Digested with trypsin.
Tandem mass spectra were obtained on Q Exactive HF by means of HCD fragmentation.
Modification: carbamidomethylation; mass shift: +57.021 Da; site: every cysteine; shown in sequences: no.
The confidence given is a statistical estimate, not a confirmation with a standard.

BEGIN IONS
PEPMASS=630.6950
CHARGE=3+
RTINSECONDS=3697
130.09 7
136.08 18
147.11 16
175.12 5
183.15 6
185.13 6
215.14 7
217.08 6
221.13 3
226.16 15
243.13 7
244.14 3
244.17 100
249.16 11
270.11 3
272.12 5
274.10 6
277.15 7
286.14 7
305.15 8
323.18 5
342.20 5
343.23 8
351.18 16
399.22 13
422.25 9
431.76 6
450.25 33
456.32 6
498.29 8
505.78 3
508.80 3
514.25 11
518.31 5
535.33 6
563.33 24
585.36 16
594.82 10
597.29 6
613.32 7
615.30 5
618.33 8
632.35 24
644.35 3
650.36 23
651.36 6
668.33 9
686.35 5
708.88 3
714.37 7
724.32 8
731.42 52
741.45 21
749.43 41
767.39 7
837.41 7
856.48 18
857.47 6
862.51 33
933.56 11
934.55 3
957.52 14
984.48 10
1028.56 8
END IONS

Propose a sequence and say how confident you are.
1) AAAHVISVLATDGVELVPK - 99%

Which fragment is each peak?
| m/z | ion |
|---|---|
| 147.11 | y1 |
| 244.17 | y2 |
| 343.23 | y3 |
| 456.32 | y4 |
| 585.36 | y5 |
| 741.45 | y7 |
| 856.48 | y8 |
| 957.52 | y9 |
| 1028.56 | y10 |
| 351.18 | b4 |
| 450.25 | b5 |
| 563.33 | b6 |
| 650.36 | b7 |
| 749.43 | b8 |
| 862.51 | b9 |
| 431.76 | b9++ |
| 933.56 | b10 |
| 130.09 | y1-NH3 |
| 226.16 | y2-H2O |
| 505.78 | y10-H2O++ |
| 632.35 | b7-H2O |
| 731.42 | b8-H2O |
| 508.80 | b11-H2O++ |
| 594.82 | b13-H2O++ |
| 644.35 | b14-H2O++ |
| 708.88 | b15-H2O++ |
| 323.18 | a4 |
| 422.25 | a5 |
| 535.33 | a6 |
| 185.13 | int LA |
| 215.14 | int EL-CO |
| 217.08 | int TD |
| 243.13 | int EL |
| 272.12 | int DGV |
| 274.10 | int TDG |
| 286.14 | int GVE |
| 342.20 | int VEL |
| 399.22 | int GVEL |

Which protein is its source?
Peptide hydrolase (BJF96_g9001, A0AA44WA49), residues 441 to 459 (other genes whose proteins hold it: 1).

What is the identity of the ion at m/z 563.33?
The peak at m/z 563.33 belongs to b6, i.e. the first 6 residues (AAAHVI), charge 1+.